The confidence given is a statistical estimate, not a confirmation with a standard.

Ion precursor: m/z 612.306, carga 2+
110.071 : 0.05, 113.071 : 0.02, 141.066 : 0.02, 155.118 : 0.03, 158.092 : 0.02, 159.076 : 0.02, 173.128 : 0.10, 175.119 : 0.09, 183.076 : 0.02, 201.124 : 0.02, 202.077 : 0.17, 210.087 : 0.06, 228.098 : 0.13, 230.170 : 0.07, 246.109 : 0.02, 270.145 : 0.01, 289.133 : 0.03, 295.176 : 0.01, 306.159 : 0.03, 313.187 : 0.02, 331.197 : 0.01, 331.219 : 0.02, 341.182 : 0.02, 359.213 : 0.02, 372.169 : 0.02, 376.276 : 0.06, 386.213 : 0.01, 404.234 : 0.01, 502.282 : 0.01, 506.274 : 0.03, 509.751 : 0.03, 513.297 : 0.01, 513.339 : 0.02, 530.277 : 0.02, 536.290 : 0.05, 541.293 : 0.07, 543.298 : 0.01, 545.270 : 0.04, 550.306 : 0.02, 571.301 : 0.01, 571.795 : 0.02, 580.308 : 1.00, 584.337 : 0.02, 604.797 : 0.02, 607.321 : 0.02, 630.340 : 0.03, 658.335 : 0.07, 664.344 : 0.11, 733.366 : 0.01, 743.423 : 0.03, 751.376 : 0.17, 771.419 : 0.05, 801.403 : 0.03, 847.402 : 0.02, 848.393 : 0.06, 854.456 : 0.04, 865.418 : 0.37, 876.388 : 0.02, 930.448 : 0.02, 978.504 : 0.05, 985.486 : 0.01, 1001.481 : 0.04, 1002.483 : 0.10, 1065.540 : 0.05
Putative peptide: (tmt)-EGNQLM(ox)MR [0.99]
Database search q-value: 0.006
Neutral mass: 1222.597 Da
Order taken from the database: G2-N3
Identified fragments:
- y1, 175.119
- y2, 306.159
- b1, 359.213
- b3, 530.277
- b4, 658.335
- b5, 771.419
- y1-17, 158.092
- y2-17, 289.133
- y7-64, 801.403
- b6-64, 854.456
- a1, 331.219
- a3, 502.282
- a4, 630.340
- a5, 743.423
- p-64^2+, 580.308
- cleaved tag, 230.170

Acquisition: Sample origin: Chryseobacterium sp. P567. Experimental condition: strain: WX1; material: cells; time: 24 h; medium: doxycycline degradation medium. Digestion of the proteins employed trypsin. Run on Orbitrap Exploris 480, fragmented with HCD.